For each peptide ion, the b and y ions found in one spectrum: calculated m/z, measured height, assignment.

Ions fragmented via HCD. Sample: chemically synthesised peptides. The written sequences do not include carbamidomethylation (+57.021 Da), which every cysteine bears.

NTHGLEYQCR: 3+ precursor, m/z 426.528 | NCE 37
<peaks>
- 168.078:10 y2++
- 175.119:525 y1+
- 313.639:10 y4++
- 335.150:979 y2+
- 353.157:134 b3+
- 410.178:402 b4+
- 463.208:999 y3+
- 523.262:227 b5+
- 626.271:577 y4+
- 652.305:185 b6+
- 755.314:103 y5+
- 868.398:10 y6+
- 925.420:93 y7+
</peaks>

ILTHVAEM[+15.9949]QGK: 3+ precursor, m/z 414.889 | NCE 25
<peaks>
- 147.113:20 y1+
- 204.134:40 y2+
- 227.175:80 b2+
- 233.145:20 b4++
- 240.118:20 y4++
- 282.679:10 b5++
- 332.193:20 y3+
- 458.221:500 y8++
- 465.282:40 b4+
- 479.228:50 y4+
- 508.745:829 y9++
- 565.287:999 y10++
- 608.271:70 y5+
- 679.308:250 y6+
- 778.376:190 y7+
- 915.435:20 y8+
</peaks>

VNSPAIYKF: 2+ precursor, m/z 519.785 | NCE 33
<peaks>
- 166.086:500 y1+
- 214.119:999 b2+
- 294.181:629 y2+
- 301.151:370 b3+
- 369.713:380 y6++
- 413.229:80 y7++
- 437.245:30 b8++
- 457.245:569 y3+
- 469.241:40 b5+
- 570.329:270 y4+
- 641.366:270 y5+
- 738.419:769 y6+
- 825.451:649 y7+
- 873.483:40 b8+
- 939.493:380 y8+
</peaks>

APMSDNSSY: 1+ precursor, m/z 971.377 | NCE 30
<peaks>
- 169.097:709 b2+
- 300.138:509 b3+
- 387.170:599 b4+
- 502.197:999 b5+
- 616.240:659 b6+
- 703.272:400 b7+
- 900.340:669 y8+
</peaks>

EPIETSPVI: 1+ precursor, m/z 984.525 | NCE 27
<peaks>
- 227.103:40 b2+
- 231.170:60 y2+
- 328.223:999 y3+
- 340.187:260 b3+
- 415.255:450 y4+
- 469.229:240 b4+
- 516.303:50 y5+
- 570.277:340 b5+
- 645.345:100 y6+
- 657.309:539 b6+
- 758.429:30 y7+
- 853.430:220 b8+
- 855.482:40 y8+
</peaks>

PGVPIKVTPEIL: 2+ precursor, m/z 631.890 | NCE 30
<peaks>
- 132.102:120 y1+
- 155.081:999 b2+
- 245.186:270 y2+
- 254.150:839 b3+
- 351.203:50 b4+
- 374.229:20 y3+
- 445.279:40 b9++
- 464.287:80 b5+
- 471.281:170 y4+
- 505.318:60 y9++
- 509.800:330 b10++
- 566.342:140 b11++
- 572.329:100 y5+
- 592.382:60 b6+
- 691.450:100 b7+
- 792.498:250 b8+
- 799.492:50 y7+
- 889.551:20 b9+
- 912.576:30 y8+
- 1009.629:669 y9+
- 1018.593:779 b10+
- 1131.677:120 b11+
- 1165.719:50 y11+
</peaks>

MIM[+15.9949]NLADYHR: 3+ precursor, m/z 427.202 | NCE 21
<peaks>
- 175.119:43 y1+
- 238.124:185 y3++
- 245.132:152 b2+
- 295.638:54 y4++
- 312.178:65 y2+
- 331.156:54 y5++
- 387.698:22 y6++
- 392.167:54 b3+
- 444.720:98 y7++
- 475.241:109 y3+
- 506.210:119 b4+
- 518.237:999 y8++
- 574.779:467 y9++
- 590.268:326 y4+
- 619.294:109 b5+
- 661.305:239 y5+
- 774.389:43 y6+
- 805.358:22 b7+
- 888.432:54 y7+
</peaks>